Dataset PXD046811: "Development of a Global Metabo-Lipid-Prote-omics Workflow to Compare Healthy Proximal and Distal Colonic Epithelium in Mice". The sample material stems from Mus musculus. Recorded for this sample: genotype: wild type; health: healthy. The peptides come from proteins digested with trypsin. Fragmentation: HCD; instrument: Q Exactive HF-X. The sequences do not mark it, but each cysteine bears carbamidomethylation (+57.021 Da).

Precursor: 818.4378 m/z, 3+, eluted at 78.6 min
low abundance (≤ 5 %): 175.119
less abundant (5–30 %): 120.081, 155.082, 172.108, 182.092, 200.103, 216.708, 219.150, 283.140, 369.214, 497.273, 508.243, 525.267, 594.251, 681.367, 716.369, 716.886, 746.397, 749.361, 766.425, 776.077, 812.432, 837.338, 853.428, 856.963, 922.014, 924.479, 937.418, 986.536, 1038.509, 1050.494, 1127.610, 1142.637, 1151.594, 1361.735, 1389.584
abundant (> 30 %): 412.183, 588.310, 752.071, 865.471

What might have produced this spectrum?
QAPGQELPTVAPILNAHQPSTQR
How sure: 0.99

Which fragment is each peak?
175.119 (y1), 588.310 (y5), 716.369 (y6), 853.428 (y7), 1038.509 (y9), 1151.594 (y10), 1361.735 (y12), 681.367 (y12++), 716.886 (y13++), 766.425 (y14++), 865.471 (y16++), 922.014 (y17++), 986.536 (y18++), 1127.610 (y21++), 752.071 (y21+++), 200.103 (b2), 856.963 (y16-NH3++), 182.092 (b2-H2O), 594.251 (b6-NH3), 172.108 (a2), 812.432 (precursor-H2O+++), 155.082 (internal PG), 283.140 (internal PGQ), 369.214 (internal PTVA), 412.183 (internal PGQE), 525.267 (internal PGQEL)